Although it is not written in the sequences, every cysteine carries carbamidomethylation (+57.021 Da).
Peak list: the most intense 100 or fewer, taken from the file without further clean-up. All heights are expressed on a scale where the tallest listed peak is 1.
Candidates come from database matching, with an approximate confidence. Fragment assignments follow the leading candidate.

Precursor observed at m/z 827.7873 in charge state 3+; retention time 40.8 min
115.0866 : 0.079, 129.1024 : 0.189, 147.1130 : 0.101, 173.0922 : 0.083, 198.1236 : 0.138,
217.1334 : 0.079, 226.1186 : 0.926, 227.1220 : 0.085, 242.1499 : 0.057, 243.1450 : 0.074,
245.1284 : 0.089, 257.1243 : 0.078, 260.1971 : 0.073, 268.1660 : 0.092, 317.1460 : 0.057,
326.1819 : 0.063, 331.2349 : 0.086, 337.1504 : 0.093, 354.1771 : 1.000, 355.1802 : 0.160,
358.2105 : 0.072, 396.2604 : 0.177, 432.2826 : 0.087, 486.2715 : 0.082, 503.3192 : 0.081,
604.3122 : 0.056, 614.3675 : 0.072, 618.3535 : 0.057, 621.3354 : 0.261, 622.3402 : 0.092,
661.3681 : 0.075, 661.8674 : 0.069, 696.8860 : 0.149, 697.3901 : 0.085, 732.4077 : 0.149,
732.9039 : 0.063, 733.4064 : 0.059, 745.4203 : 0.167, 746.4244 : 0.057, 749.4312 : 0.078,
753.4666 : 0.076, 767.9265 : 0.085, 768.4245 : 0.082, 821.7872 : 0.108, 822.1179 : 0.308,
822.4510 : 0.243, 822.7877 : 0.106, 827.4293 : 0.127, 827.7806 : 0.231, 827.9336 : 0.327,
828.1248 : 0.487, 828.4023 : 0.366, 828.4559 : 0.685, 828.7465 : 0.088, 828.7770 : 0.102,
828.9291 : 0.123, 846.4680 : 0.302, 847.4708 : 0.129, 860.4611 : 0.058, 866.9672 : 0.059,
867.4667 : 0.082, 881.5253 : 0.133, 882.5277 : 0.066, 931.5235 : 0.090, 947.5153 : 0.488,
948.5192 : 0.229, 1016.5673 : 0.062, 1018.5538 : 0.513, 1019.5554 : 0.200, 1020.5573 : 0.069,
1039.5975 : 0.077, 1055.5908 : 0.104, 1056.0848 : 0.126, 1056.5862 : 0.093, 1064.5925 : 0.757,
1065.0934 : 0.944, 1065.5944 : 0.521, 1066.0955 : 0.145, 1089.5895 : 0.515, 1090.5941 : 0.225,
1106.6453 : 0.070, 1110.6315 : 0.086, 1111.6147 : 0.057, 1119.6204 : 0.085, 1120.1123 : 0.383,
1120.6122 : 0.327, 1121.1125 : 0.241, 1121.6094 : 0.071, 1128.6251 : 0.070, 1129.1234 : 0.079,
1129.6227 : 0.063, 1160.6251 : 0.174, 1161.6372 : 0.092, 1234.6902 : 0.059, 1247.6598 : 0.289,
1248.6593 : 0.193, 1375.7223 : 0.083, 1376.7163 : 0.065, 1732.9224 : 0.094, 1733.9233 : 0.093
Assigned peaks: 147.11: y1 +K | 260.20: y2 +L | 331.23: y3 +A | 432.28: y4 +T | 503.32: y5 +A | 745.42: y7 +NQ | 947.52: y9 +TT | 1018.55: y10 +A | 1089.59: y11 +A | 1160.63: y12 +A | 1247.66: y13 +S | 1375.72: y14 +Q | 1732.92: y17 +PFL | 866.97: y17++ | 1064.59: y21++ | 1128.63: y22++ +Q | 226.12: b2 +PQ | 354.18: b3 +Q | 621.34: b6 +PGL | 749.43: b7 +K | 1106.65: b10 +PFL | 1234.69: b11 +Q | 661.37: b12++ +S | 696.89: b13++ +A | 732.41: b14++ +A | 767.93: b15++ +A | 129.10: y1-H2O | 1055.59: y21-H2O++ | 1119.62: y22-H2O++ | 1120.11: y22-NH3++ | 337.15: b3-NH3 | 604.31: b6-NH3 | 860.46: b17-NH3++ | 198.12: a2 | 326.18: a3 | 821.79: parent-H2O+++ | 822.12: parent-NH3+++ | 173.09: int AT | 217.13: int PF-CO | 242.15: int LQ | 245.13: int PF | 257.12: int QQ | 268.17: int PGL | 317.15: int TTN | 358.21: int PFL | 396.26: int PGLK | 486.27: int PFLQ | 227.12: b2 iso1 | 355.18: b3 iso1 | 622.34: b6 iso1 | 661.87: b12++ iso1 | 697.39: b13++ iso1 | 732.90: b14++ iso1 | 733.41: b14++ iso2 | 746.42: y7 iso1 | 768.42: b15++ iso1 | 822.45: parent-NH3+++ iso1 | 822.79: parent-NH3+++ iso2 | 867.47: y17++ iso1 | 948.52: y9 iso1 | 1019.56: y10 iso1 | 1020.56: y10 iso2 | 1056.08: y21-H2O++ iso1 | 1056.59: y21-H2O++ iso2 | 1065.09: y21++ iso1 | 1065.59: y21++ iso2 | 1066.10: y21++ iso3 | 1090.59: y11 iso1 | 1120.61: y22-NH3++ iso1 | 1121.11: y22-NH3++ iso2 | 1121.61: y22-NH3++ iso3 | 1129.12: y22++ iso1 | 1129.62: y22++ iso2 | 1161.64: y12 iso1 | 1248.66: y13 iso1 | 1376.72: y14 iso1 | 1733.92: y17 iso1
Candidates, best first: {"PQQPGLKPFLQSAAATTNQATALK": 0.99}
PTMs: none
Calculated mass: 2480.3387 Da
Explained intensity: 78%

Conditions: Recorded for this sample: run type: standard. The method of fragmentation was HCD. Origin: chemical peptide synthesis.